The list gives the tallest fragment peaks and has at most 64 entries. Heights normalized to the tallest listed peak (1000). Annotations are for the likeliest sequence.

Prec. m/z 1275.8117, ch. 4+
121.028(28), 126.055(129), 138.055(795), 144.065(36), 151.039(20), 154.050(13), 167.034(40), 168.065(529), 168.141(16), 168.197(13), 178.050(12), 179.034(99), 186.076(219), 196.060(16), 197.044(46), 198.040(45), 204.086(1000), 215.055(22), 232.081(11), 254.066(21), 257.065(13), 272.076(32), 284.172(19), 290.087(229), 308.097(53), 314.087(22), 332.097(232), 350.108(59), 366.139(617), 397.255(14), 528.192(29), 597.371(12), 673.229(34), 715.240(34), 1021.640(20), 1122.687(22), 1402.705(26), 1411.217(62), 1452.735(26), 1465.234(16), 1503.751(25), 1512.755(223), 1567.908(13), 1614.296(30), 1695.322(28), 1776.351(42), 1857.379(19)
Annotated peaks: 284.172 (y2 +HK) | 397.255 (y3 +L) | 597.371 (y5 +TV) | 1021.640 (y9) | 1122.687 (y10 +T) | 1567.908 (y14) | 138.055 (oxonium HexNAc fragment) | 144.065 (oxonium HexNAc fragment) | 168.065 (oxonium HexNAc-2H2O) | 186.076 (oxonium HexNAc-H2O) | 204.086 (oxonium HexNAc) | 290.087 (oxonium NeuGc-H2O) | 308.097 (oxonium NeuGc) | 366.139 (oxonium HexHexNAc) | 528.192 (oxonium Hex2HexNAc) | 1411.217 (Y0^2+) | 1512.755 (Y1^2+) | 1614.296 (Y2^2+) | 1695.322 (Y3^2+) | 1776.351 (Y4^2+) | 1857.379 (Y5^2+)
Assignment: DLFTN[Glycan:HexNAc5Hex4NeuGc2]QSDFADTTKDTPLTLTVLHK with an M+1 precursor
Confidence in the match: 90%
Molecular formula: C211H336N38O106
Calculated monoisotopic mass: 5098.2070 Da
Matched intensity: 79%
Cleavages seen: 6 of 24

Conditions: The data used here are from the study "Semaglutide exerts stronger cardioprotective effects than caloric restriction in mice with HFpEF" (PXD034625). Sample origin: Mus musculus. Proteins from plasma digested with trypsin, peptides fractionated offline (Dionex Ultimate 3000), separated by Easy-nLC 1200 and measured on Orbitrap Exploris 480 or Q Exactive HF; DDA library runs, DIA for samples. Digestion: trypsin. Fragmentation type: HCD.